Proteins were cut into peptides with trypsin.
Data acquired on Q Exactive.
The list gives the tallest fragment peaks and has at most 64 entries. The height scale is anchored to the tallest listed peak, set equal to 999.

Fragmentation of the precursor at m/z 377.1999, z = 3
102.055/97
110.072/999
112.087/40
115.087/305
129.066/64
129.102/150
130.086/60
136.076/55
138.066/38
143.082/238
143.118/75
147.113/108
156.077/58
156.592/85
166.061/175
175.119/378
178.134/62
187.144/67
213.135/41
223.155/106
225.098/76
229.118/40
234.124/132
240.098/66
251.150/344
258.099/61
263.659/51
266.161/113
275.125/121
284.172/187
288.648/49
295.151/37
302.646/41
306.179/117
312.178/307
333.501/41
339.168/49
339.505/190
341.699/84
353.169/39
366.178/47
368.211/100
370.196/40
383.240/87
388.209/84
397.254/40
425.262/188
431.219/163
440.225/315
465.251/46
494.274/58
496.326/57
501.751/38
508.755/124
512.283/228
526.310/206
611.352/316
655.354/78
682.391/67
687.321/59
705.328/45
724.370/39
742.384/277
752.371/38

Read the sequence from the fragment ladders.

The neutral mass calculated from the precursor m/z 377.1999 and charge 3+ is 1128.578 Da.

y ions, from the C-terminus, starting at water plus a proton (19.018):
y1 175.119: +156.101 = R
y2 312.178: +137.059 = H
y3 425.262: +113.084 = L/I
y4 526.310: +101.048 = T
y5 655.354: +129.044 = E
y6 742.384: +87.030 = S
Between the last y ion and the whole peptide (MH+): 387.20 = an open gap

b ions: N-terminus first, starting mass one proton (1.007):
b2 251.150: +250.143 = a gap that fits H + L/I (order open)
b3 388.209: +137.059 = H
b 705.328: +317.119 = a gap that fits M + W (order open)
From the last b ion up to MH+ less water: 406.25 = an open gap

That gives <250.143>HSETLHR; these steps do not settle the rest. Mass does not tell L from I, so L stands for either.

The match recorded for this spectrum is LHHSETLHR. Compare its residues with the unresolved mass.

- LH: calculated 250.143, observed 250.143
Total: 1128.579 Da calculated, 1128.578 Da from the precursor.

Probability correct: 99%
Fragment ions: Imm-H (110.072), y1 (175.119), b2 (251.150), y7++ (440.225), y2 (312.178), y6 (742.384), y4 (526.310), y8+++ (339.505), y3 (425.262), y7-H2O++ (431.219), y8++ (508.755), int(HH) (275.125), a2 (223.155), Imm-E (102.055), y2++ (156.592), b3 (388.209), y5 (655.354), int(HS) (225.098), b6-H2O (687.321), y4++ (263.659), b6 (705.328), b5++ (302.646), y3++ (213.135), b4-H2O++ (229.118), Imm-R-NH3 (112.087), b3-H2O (370.196), b6++ (353.169), y6-H2O (724.370), y2-NH3 (295.151)